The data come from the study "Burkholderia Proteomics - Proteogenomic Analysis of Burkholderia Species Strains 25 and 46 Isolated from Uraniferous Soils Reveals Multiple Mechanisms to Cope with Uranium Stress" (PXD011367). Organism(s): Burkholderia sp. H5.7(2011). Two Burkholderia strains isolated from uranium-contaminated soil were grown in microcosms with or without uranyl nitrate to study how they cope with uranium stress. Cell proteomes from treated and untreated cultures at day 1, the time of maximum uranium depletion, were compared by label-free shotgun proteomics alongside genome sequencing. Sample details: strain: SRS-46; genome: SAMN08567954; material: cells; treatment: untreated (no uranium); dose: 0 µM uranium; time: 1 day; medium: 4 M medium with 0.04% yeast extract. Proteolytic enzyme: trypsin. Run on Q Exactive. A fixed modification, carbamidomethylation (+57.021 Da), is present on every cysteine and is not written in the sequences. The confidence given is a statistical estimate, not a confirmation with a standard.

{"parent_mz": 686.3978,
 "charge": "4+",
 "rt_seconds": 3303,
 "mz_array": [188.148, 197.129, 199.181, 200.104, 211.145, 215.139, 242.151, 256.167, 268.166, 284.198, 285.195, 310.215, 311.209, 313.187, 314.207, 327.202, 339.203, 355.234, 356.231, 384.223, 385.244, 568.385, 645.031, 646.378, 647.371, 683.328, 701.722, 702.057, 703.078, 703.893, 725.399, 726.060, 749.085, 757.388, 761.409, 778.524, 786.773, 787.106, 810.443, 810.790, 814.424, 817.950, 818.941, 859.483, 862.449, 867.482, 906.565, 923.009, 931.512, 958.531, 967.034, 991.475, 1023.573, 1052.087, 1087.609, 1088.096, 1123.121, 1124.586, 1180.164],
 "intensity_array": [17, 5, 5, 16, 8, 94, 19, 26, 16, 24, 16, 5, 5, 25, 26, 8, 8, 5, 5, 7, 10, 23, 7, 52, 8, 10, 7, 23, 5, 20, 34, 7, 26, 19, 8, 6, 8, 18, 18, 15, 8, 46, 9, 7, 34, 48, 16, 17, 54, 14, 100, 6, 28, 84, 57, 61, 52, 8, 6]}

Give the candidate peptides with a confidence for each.
TLVALAAGLAQVLDDKRYNEIIVTR
Confidence in the match: 0.99

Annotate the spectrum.
b2-H2O 197.13, internal AQ 200.10, b2 215.14, internal AGL 242.15, internal ALA 256.17, internal LVA 284.20, internal LAQ 313.19, b3 314.21, internal ALAA 327.20, internal VALA 355.23, b4 385.24, y16+++ 645.03, y10++ 646.38, y18+++ 701.72, y11++ 703.89, y19+++ 725.40, y20+++ 749.09, y12++ 761.41, y21+++ 786.77, y21+++ 13C 787.11, y22+++ 810.44, y13++ 817.95, y14++ 867.48, y15-NH3++ 923.01, y15++ 931.51, y16-NH3++ 958.53, y16++ 967.03, y17++ 1023.57, y18++ 1052.09, y19++ 1087.61, y20++ 1123.12

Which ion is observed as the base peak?
The peak at m/z 967.034 comes from y16++, that is, the last 16 residues (AQVLDDKRYNEIIVTR), charge 2+.

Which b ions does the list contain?
b2, b3 and b4.

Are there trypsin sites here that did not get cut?
Yes: after K16 and R17 (2 in all).

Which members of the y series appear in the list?
y10, y11, y12, y13, y14, y15, y16, y17, y18, y19, y20, y21 and y22.